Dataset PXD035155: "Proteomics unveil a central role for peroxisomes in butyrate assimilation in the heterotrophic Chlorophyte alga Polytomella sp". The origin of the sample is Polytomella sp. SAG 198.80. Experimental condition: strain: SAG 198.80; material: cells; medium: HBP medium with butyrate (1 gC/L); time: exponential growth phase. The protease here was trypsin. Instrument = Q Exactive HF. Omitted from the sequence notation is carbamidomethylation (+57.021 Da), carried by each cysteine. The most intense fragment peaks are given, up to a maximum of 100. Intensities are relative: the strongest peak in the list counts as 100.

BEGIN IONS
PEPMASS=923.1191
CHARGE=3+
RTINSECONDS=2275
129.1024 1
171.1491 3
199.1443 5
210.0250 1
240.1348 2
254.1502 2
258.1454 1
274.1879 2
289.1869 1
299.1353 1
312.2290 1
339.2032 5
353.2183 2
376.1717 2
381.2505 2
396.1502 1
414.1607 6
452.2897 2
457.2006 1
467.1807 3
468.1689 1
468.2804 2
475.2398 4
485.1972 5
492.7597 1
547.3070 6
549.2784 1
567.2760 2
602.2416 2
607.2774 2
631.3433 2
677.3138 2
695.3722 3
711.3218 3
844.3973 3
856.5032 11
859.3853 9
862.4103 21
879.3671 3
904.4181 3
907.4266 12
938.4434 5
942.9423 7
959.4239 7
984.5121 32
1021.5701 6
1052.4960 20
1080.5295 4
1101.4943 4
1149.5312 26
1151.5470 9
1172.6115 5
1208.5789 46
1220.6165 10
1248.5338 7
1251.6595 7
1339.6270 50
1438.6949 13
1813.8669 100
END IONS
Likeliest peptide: VVISAPSNDAPMFVMGVNNEKYDAAK [0.99]
Modified residues: none
Chemical formula: C121H191N31O39S2
Calculated monoisotopic mass: 2766.3357 Da
Mass error: -0.1 ppm
Explained intensity: 65%
Backbone bonds with an ion: 14 of 25
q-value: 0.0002
Precursor neutral mass: 2766.335 Da
Peak annotations:
mz,ion
129.1024,y1-H2O
171.1491,a2
199.1443,b2
240.1348,int EK-H2O
258.1454,int EK
289.1869,y3
299.1353,int PSN
312.2290,b3
381.2505,b4-H2O
414.1607,int PSND
452.2897,b5-H2O
457.2006,int VNNE
485.1972,int PSNDA
567.2760,y5
695.3722,y6
907.4266,y16^2
938.4434,y8
942.9423,y17^2
1052.4960,y9
1149.5312,y21^2
1151.5470,y10
1208.5789,y11
1339.6270,y12
1438.6949,y13
1813.8669,y16